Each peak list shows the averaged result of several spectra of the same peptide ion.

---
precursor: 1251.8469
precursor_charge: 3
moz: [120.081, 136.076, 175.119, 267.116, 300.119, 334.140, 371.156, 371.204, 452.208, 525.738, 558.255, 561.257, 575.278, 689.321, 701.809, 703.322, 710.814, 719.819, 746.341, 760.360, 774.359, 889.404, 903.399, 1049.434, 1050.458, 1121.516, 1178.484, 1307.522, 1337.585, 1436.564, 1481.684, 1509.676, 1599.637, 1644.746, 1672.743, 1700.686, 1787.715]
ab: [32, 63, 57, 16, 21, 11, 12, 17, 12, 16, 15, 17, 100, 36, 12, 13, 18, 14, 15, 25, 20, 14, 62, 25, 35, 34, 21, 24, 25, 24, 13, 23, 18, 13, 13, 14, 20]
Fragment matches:
m/z 575.278: y5
m/z 136.076: imm Y
m/z 903.399: b8
m/z 175.119: y1
m/z 689.321: y6
m/z 1050.458: b9
m/z 1121.516: b10
m/z 120.081: b2-17^2
m/z 760.360: y7
m/z 1049.434: y9
m/z 1337.585: b12
m/z 1436.564: y12
m/z 1307.522: y11
m/z 1509.676: b14
m/z 1178.484: y10
m/z 774.359: b7
m/z 1787.715: y15
m/z 1599.637: y13
m/z 710.814: b13-18^2
m/z 371.204: b3
m/z 561.257: b10^2
m/z 525.738: b9^2
m/z 558.255: y5-17
m/z 746.341: b14-18^2
m/z 889.404: y8
m/z 719.819: b13^2
m/z 1700.686: y14
m/z 1481.684: a14
m/z 1644.746: a15
m/z 1672.743: b15
m/z 703.322: b6
m/z 452.208: b8^2
Best match: RVDTC(cam)AAEFATDTAYMYSTYEEEC(cam)EANPSTDR
Probability correct: 99%
Elemental formula: C155H229N41O62S3 | Calculated mass: 3752.5189 Da | Protein: Carbamoyl phosphate synthase large chain (carB, P00968) | Location: 528-559 | Residues whose order the peaks leave open: R1-D3, T4-A6, T11-D12, M16-Y17, P28-D31

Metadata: Organism of origin: Escherichia coli. These are HCD spectra.